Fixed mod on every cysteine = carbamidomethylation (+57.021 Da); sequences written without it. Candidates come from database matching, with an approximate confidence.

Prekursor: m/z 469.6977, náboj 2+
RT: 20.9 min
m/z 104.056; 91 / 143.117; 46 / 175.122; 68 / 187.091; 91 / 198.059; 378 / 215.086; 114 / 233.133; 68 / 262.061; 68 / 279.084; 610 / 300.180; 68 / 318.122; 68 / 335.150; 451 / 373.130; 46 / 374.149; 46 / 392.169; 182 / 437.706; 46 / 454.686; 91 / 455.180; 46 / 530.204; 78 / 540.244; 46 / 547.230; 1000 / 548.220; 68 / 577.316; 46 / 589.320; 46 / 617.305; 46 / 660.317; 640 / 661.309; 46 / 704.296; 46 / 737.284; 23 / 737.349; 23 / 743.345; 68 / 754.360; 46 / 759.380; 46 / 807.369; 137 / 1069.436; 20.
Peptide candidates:
1) MM(ox)IPDCR (prob. 70%)
2) M(ox)MIPDCR (prob. 30%)
The fragments leave the site open.
Protein: Tubulin-specific chaperone A (LOC101491102, A0A1S2XMC0)
Position in protein: 60-66
Taxon: Cicer arietinum
Precursor neutral mass: 937.381 Da
Assigned peaks (best match): 175.122 y1; 215.086 b2-CH4SO; 279.084 b2; 318.122 y2-NH3; 335.150 y2; 392.169 b3; 530.204 y4-NH3; 547.230 y4; 660.317 y5

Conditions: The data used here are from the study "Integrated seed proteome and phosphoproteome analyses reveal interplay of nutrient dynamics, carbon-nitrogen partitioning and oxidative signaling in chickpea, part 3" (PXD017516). Source species: Cicer arietinum. The peptides result from digestion with trypsin. The peptides were measured on TripleTOF 6600.